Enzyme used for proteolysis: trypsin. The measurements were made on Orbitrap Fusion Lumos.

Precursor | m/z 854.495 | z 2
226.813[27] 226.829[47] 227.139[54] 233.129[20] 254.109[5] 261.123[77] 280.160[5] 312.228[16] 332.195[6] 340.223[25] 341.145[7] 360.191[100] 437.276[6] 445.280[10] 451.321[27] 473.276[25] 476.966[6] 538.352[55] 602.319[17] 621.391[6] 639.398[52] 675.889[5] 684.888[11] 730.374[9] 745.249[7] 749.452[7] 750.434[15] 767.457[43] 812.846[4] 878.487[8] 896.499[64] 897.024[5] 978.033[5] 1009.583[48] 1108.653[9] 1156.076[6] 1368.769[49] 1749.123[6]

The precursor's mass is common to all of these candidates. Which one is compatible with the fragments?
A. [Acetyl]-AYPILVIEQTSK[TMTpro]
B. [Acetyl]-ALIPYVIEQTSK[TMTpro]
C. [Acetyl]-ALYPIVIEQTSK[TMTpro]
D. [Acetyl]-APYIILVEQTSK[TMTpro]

B, sequence [Acetyl]-ALIPYVIEQTSK[TMTpro].

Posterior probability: 0.99
Matched peaks: 227.139 b2+ | 233.129 int(PY-CO) | 261.123 int(PY) | 312.228 a3+ | 340.223 b3+ | 360.191 int(PYV) | 437.276 b4+ | 451.321 y1+ | 473.276 int(IPYV) | 538.352 y2+ | 602.319 int(PYVIE) | 621.391 y3-H2O+ | 639.398 y3+ | 684.888 y9++ | 730.374 int(PYVIEQ) | 749.452 y4-H2O+ | 750.434 y4-NH3+ | 767.457 y4+ | 878.487 y5-H2O+ | 896.499 y5+ | 1009.583 y6+ | 1108.653 y7+ | 1368.769 y9+